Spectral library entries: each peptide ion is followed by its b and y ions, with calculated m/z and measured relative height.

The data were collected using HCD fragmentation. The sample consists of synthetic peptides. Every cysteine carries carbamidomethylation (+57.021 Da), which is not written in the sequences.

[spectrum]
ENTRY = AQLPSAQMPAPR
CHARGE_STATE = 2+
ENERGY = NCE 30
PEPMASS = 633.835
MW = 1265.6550
175.119 : 1.12 y1, 200.103 : 58.89 b2, 272.172 : 2.02 y2
313.187 : 9.27 b3, 343.209 : 0.44 y3, 440.262 : 11.79 y4
477.745 : 36.35 y9 2+, 534.287 : 14.03 y10 2+, 571.302 : 6.46 y5
699.361 : 5.01 y6, 770.398 : 6.06 y7, 827.408 : 0.31 b8
857.430 : 11.35 y8, 954.483 : 100.00 y9, 1067.567 : 14.47 y10

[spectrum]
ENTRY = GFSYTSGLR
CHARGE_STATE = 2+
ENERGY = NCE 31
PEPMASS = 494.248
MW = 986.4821
175.119 : 6.67 y1, 205.097 : 27.34 b2, 267.156 : 0.29 y5 2+
288.203 : 1.39 y2, 292.129 : 10.89 b3, 345.224 : 7.73 y3
348.687 : 0.28 y6 2+, 432.257 : 23.73 y4, 533.304 : 62.60 y5
556.240 : 0.32 b5, 696.367 : 35.77 y6, 783.400 : 100.00 y7

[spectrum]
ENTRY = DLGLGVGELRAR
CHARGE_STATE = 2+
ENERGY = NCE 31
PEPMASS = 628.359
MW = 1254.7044
175.119 : 5.02 y1, 229.118 : 6.87 b2, 246.156 : 1.27 y2
286.140 : 13.55 b3, 351.206 : 1.88 y6 2+, 399.224 : 1.86 b4
400.741 : 1.09 y7 2+, 429.251 : 2.58 y8 2+, 456.245 : 4.46 b5
485.793 : 3.55 y9 2+, 514.304 : 11.23 y10 2+, 515.341 : 5.87 y4
555.314 : 1.34 b6, 570.846 : 100.00 y11 2+, 612.335 : 0.93 b7
644.384 : 1.07 y5, 701.405 : 5.33 y6, 800.474 : 1.61 y7
857.495 : 7.44 y8, 1010.563 : 5.35 b10, 1027.601 : 1.43 y10
1081.600 : 1.64 b11

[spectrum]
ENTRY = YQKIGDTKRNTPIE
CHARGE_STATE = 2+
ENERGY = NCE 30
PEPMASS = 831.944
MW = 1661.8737
292.129 : 74.46 b2, 358.197 : 39.77 y3, 420.224 : 17.00 b3
533.308 : 44.26 b4, 686.383 : 88.13 y12 2+, 705.357 : 14.65 b6
729.389 : 16.09 y6, 750.412 : 20.64 y13 2+, 758.418 : 55.22 b13 2+
958.532 : 32.03 y8, 1130.580 : 100.00 y10, 1243.664 : 74.61 y11
1371.759 : 36.25 y12

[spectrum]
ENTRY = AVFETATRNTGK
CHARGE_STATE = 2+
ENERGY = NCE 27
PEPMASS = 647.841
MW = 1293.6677
147.113 : 4.39 y1, 171.113 : 15.55 b2, 204.134 : 7.55 y2
305.182 : 3.66 y3, 318.181 : 11.52 b3, 419.225 : 6.68 y4
424.733 : 4.26 y8 2+, 447.224 : 5.64 b4, 489.254 : 10.46 y9 2+
546.278 : 1.31 b10 2+, 548.271 : 3.30 b5, 562.788 : 100.00 y10 2+
575.326 : 4.05 y5, 612.323 : 10.16 y11 2+, 619.309 : 2.26 b6
676.374 : 14.12 y6, 720.356 : 1.86 b7, 747.411 : 20.17 y7
848.458 : 35.38 y8, 876.457 : 3.58 b8, 977.501 : 24.68 y9
990.500 : 4.36 b9, 1091.548 : 7.06 b10, 1124.569 : 30.08 y10
1148.569 : 6.40 b11

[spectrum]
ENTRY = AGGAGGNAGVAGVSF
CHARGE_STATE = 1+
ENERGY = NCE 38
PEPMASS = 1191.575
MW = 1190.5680
129.066 : 20.42 b2, 166.086 : 11.15 y1, 186.087 : 100.00 b3
253.118 : 43.43 y2, 257.124 : 47.51 b4, 314.146 : 43.95 b5
371.167 : 68.85 b6, 485.210 : 67.77 b7, 556.247 : 30.93 b8
613.269 : 20.80 b9, 712.337 : 9.86 b10, 783.374 : 1.86 b11
840.396 : 1.48 b12

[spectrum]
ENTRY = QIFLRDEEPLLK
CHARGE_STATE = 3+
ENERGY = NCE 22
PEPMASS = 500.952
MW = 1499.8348
147.113 : 5.27 y1, 235.670 : 6.78 y4 2+, 242.150 : 5.65 b2
260.197 : 2.94 y2, 329.705 : 0.56 b5 2+, 373.281 : 0.89 y3
389.218 : 0.42 b3, 422.227 : 0.43 y7 2+, 470.334 : 22.16 y4
500.277 : 54.20 y8 2+, 516.261 : 0.24 b8 2+, 556.819 : 42.58 y9 2+
564.788 : 1.22 b9 2+, 599.376 : 4.56 y5, 630.353 : 100.00 y10 2+
677.872 : 1.02 b11 2+, 686.895 : 6.44 y11 2+, 728.419 : 1.84 y6
773.430 : 0.59 b6, 843.446 : 2.30 y7

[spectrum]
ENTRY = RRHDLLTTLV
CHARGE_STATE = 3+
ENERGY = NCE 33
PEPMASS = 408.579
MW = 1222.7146
118.086 : 72.61 y1, 225.638 : 4.03 b3 2+, 231.170 : 9.63 y2
283.151 : 100.00 b4 2+, 313.210 : 5.18 b2, 339.693 : 32.74 b5 2+
396.235 : 29.30 b6 2+, 433.266 : 5.67 y4, 446.759 : 33.54 b7 2+
450.268 : 2.55 b3, 497.283 : 47.24 b8 2+, 553.825 : 5.96 b9 2+
565.295 : 5.96 b4, 791.464 : 2.14 b6

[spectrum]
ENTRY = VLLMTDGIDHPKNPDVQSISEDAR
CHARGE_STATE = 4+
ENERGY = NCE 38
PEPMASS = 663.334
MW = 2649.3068
175.119 : 12.70 y1, 181.095 : 0.33 y3 2+, 213.160 : 81.59 b2
246.156 : 100.00 y2, 289.132 : 0.75 y5 2+, 326.244 : 13.24 b3
345.674 : 0.96 y6 2+, 361.183 : 11.31 y3, 389.190 : 0.36 y7 2+
457.284 : 0.32 b4, 490.226 : 9.40 y4, 577.258 : 47.24 y5
608.794 : 2.69 y11 2+, 654.331 : 0.94 b18 3+, 665.815 : 0.65 y12 2+
690.342 : 15.70 y6, 729.863 : 1.03 y13 2+, 777.374 : 39.48 y7
778.389 : 17.47 y14 2+, 846.919 : 2.68 y15 2+, 904.432 : 1.09 y16 2+
905.432 : 18.97 y8, 960.974 : 0.57 y17 2+, 980.993 : 0.88 b18 2+
989.485 : 3.09 y18 2+, 1004.501 : 10.97 y9, 1046.998 : 2.06 y19 2+
1097.522 : 6.48 y20 2+, 1119.528 : 2.43 y10, 1163.042 : 1.81 y21 2+
1216.580 : 11.96 y11, 1219.584 : 0.81 y22 2+, 1330.623 : 4.53 y12
1458.718 : 1.25 y13, 1555.771 : 5.38 y14

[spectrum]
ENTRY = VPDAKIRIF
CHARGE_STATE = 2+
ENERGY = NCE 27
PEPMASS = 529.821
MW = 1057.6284
166.086 : 66.75 y1, 197.128 : 3.63 b2, 279.170 : 0.98 y2
312.155 : 4.83 b3, 374.247 : 5.51 y6 2+, 383.193 : 5.17 b4
390.740 : 1.91 b7 2+, 431.761 : 9.01 y7 2+, 435.271 : 2.63 y3
447.282 : 3.44 b8 2+, 480.287 : 100.00 y8 2+, 511.287 : 1.46 b5
548.355 : 6.42 y4, 676.450 : 6.60 y5, 747.488 : 7.42 y6
862.515 : 16.93 y7

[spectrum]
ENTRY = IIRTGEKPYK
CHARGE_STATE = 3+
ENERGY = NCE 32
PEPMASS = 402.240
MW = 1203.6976
147.113 : 20.45 y1, 204.118 : 3.88 y3 2+, 227.175 : 2.33 b2
310.176 : 15.93 y2, 361.198 : 1.08 y6 2+, 383.277 : 2.68 b3
407.229 : 36.89 y3, 448.272 : 4.23 b8 2+, 489.772 : 19.67 y8 2+
529.803 : 1.53 b9 2+, 535.324 : 3.56 y4, 541.346 : 2.52 b5
546.314 : 100.00 y9 2+, 670.388 : 17.52 b6, 721.388 : 1.42 y6
798.483 : 11.33 b7, 822.436 : 2.41 y7

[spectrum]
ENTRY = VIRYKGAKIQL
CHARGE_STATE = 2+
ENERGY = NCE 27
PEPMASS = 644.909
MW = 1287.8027
132.102 : 1.19 y1, 213.160 : 2.03 b2, 260.160 : 24.61 y2
369.261 : 4.35 b3, 373.245 : 10.52 y3, 394.742 : 1.04 b7 2+
458.790 : 17.71 b8 2+, 501.340 : 14.75 y4, 515.332 : 41.55 b9 2+
532.324 : 1.63 b4, 538.832 : 1.18 y9 2+, 572.377 : 2.26 y5
579.361 : 100.00 b10 2+, 629.398 : 4.96 y6, 660.419 : 9.67 b5
717.441 : 2.17 b6, 788.478 : 8.47 b7, 916.573 : 27.39 b8
920.556 : 3.12 y8, 1029.657 : 35.11 b9, 1076.657 : 1.50 y9

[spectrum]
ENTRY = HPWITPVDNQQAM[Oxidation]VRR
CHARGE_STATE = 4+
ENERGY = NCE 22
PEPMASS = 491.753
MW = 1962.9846
235.119 : 9.81 b2, 318.169 : 18.07 b5 2+, 366.695 : 6.32 b6 2+
378.521 : 3.24 y9 3+, 388.713 : 7.97 y6 2+, 421.198 : 1.10 b3
443.895 : 61.18 y11 3+, 452.743 : 8.01 y7 2+, 477.577 : 9.61 y12 3+
509.764 : 16.31 y8 2+, 534.282 : 31.08 b4, 567.278 : 66.65 y9 2+
616.812 : 14.97 y10 2+, 635.330 : 33.86 b5, 665.338 : 100.00 y11 2+
715.862 : 5.14 y12 2+, 772.404 : 1.74 y13 2+, 831.451 : 1.31 b7
946.478 : 1.20 b8

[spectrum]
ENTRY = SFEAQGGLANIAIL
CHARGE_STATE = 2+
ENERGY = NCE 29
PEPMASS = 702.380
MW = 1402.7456
132.102 : 20.56 y1, 235.108 : 43.38 b2, 245.186 : 87.89 y2
316.223 : 7.16 y3, 364.150 : 35.23 b3, 435.187 : 23.91 b4
563.246 : 27.05 b5, 620.267 : 6.63 b6, 677.289 : 6.45 b7
790.373 : 22.20 b8, 861.410 : 28.32 b9, 975.453 : 100.00 b10
1088.537 : 42.68 b11, 1159.574 : 63.82 b12